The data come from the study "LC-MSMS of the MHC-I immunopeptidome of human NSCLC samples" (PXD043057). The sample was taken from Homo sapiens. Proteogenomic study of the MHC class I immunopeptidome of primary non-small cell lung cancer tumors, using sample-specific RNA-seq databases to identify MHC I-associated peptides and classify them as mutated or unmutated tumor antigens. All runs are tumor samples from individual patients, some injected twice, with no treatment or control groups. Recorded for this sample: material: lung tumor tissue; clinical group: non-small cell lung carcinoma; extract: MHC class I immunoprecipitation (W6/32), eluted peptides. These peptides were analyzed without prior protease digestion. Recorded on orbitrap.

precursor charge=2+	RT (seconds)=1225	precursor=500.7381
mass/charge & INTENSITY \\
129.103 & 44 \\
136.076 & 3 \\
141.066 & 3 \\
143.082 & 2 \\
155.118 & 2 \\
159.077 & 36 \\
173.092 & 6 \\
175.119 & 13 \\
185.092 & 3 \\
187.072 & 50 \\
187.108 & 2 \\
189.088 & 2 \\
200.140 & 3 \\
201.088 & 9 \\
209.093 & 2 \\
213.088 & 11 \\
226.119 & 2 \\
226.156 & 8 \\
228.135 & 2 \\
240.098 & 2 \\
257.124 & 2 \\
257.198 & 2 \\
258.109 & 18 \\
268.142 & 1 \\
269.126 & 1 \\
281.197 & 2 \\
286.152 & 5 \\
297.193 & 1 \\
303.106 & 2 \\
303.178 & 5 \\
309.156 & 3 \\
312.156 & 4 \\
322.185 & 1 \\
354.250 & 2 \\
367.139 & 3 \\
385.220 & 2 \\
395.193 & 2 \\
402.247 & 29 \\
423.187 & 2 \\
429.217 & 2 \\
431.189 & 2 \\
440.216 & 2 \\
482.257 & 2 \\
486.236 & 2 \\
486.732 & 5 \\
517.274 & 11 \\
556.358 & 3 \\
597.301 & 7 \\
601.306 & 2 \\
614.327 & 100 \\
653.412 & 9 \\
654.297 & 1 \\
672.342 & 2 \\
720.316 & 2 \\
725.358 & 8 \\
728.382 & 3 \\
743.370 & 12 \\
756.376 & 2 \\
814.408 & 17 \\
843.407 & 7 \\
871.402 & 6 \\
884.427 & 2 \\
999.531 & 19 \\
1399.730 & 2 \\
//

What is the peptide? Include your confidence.
DAAEPDVQR - 0.99

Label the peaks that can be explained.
[(143.08, "internal AA"), (159.08, "a2"), (173.09, "internal AE-CO"), (175.12, "y1"), (185.09, "internal PD-CO"), (187.07, "b2"), (200.14, "internal VQ-CO"), (201.09, "internal AE"), (213.09, "internal PD"), (228.14, "internal VQ"), (240.10, "b3-H2O"), (258.11, "b3"), (286.15, "y2-NH3"), (303.18, "y2"), (312.16, "internal PDV"), (385.22, "y3-NH3"), (402.25, "y3"), (440.22, "internal PDVQ"), (517.27, "y4"), (597.30, "y5-NH3"), (614.33, "y5"), (725.36, "y6-H2O"), (743.37, "y6"), (814.41, "y7")]

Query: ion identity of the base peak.
The peak at m/z 614.327 is the ion y5, which here means the last 5 residues (PDVQR), charge 1+.

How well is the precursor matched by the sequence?
Expected m/z 500.7383; deviation -0.5 ppm.

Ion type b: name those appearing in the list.
b2 and b3.

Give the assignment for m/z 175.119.
m/z 175.119, ion y1, the last residue (R), charge 1+.